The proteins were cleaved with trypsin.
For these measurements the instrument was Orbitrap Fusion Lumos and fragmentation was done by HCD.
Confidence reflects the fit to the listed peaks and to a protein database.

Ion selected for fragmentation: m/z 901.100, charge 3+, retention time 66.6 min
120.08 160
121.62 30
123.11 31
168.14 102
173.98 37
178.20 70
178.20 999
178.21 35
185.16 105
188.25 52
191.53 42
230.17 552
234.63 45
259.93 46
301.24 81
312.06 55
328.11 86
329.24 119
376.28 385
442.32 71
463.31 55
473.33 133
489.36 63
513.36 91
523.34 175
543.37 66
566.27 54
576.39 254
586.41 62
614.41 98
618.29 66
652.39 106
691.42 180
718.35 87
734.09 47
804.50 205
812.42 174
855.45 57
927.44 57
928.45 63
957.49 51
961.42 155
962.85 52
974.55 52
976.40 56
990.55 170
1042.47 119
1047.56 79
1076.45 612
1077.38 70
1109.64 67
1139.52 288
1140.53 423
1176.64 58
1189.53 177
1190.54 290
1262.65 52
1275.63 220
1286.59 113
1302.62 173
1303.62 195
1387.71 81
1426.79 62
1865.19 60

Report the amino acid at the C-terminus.
Lysine, written K.

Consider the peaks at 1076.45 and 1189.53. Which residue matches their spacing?
The two peaks differ by 113.08; this matches leucine or isoleucine (L/I), residue mass 113.08.

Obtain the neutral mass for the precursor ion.
2700.278 Da, from (m/z − 1.00728) × 3.

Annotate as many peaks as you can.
{"b10": 1076.45, "tag ion": 230.17, "y1": 376.28, "y7": 1139.52, "b12 isotope": 1303.62, "b11": 1189.53, "y2": 523.34, "y4": 812.42, "b12": 1302.62, "imm. F": 120.08, "b9": 961.42, "y6": 1042.47, "y8": 1286.59, "y3": 652.39, "internal-PDD": 328.11, "b6": 618.29, "y13 2+": 928.45, "y5": 927.44}

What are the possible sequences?
DRTSGTVEDDLIIFPDDC(+57.02)EFK(+229.16)
How sure: confident

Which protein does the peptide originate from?
Proteasomal ubiquitin receptor ADRM1 (Adrm1, Q9JKV1), residues 63 to 83 (other genes whose proteins hold it: 1).

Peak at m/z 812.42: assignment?
m/z 812.42 is assigned as y4, that is, the last 4 residues (CEFK), charge 1+.

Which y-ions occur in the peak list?
y1, y2, y3, y4, y5, y6, y7, y8 and y13.